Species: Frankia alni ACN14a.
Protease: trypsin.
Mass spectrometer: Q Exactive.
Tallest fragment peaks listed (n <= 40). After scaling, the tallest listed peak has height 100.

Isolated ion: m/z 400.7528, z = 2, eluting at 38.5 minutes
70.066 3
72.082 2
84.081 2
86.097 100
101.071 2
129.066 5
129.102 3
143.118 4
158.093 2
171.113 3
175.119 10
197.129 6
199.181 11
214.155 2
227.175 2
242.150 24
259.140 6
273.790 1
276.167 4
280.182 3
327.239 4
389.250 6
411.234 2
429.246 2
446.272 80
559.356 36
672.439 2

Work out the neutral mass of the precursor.
Applying (m/z − 1.00728) × 2 yields 799.491 Da.

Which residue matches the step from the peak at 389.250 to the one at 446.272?
Measured gap 57.022 versus residue mass 57.021: a match to glycine (G).

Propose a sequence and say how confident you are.
1. AGLIGLTR (secure)

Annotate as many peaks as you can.
  86.097 imm(L/I)
  101.071 a2
  129.066 b2
  143.118 GL-CO internal
  158.093 y1-NH3
  171.113 GL internal
  175.119 y1
  199.181 LI-CO internal
  214.155 a3
  227.175 LI internal
  242.150 b3
  259.140 y2-NH3
  276.167 y2
  280.182 y5^2
  389.250 y3
  429.246 y4-NH3
  446.272 y4
  559.356 y5
  672.439 y6

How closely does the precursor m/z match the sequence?
Expected m/z 400.7531; deviation -0.7 ppm.

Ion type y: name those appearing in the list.
y1, y2, y3, y4, y5 and y6.